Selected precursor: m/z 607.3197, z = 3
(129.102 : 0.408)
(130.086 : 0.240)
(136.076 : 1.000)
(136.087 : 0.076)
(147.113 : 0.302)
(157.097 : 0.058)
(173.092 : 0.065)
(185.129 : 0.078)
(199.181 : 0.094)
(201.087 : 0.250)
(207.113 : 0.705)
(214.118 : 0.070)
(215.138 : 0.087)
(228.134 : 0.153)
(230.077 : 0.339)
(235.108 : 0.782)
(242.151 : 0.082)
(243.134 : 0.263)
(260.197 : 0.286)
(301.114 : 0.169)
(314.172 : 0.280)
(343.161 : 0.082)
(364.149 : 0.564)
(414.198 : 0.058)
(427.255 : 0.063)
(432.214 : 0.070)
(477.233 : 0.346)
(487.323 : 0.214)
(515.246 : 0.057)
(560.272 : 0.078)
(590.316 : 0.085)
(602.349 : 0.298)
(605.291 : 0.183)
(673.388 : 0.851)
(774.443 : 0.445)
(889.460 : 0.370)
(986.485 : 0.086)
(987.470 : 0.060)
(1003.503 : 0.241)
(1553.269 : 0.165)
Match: YAELIAGVNDTADNLLK
Assignment confidence: secure
Competing matches: none
Modifications: none
Chemical formula: C80H130N20O28
Mass error: +0.5 ppm
Peak annotations:
  129.102 y1-H2O
  130.086 y1-NH3
  136.076 imm(Y)
  147.113 y1
  157.097 internal GV
  173.092 internal TA
  185.129 internal IA
  201.087 internal AE
  207.113 a2
  214.118 internal VN
  215.138 internal EL-CO
  228.134 internal NL
  230.077 internal ND
  235.108 b2
  242.151 internal IAG
  243.134 internal EL
  260.197 y2
  301.114 internal ADN
  314.172 internal AEL
  343.161 internal DNL
  364.149 b3
  414.198 internal ADNL
  427.255 internal AELI
  477.233 b4
  487.323 y4
  590.316 b5
  602.349 y5
  673.388 y6
  889.460 y8
  986.485 y9-NH3
  1003.503 y9

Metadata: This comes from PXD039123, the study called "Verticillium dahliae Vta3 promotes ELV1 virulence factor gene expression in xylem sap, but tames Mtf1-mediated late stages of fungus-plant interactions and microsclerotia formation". Origin (species): Verticillium dahliae JR2. Sample details: strain: JR2; material: mycelium; medium: potato dextrose medium; time: 5 days growth; extract: GFP-Trap pull-down eluate. Proteolysis: trypsin. Recorded on Q Exactive HF. The peak lists were processed by MaxQuant, which moves fragments of known charge to their 1+ m/z.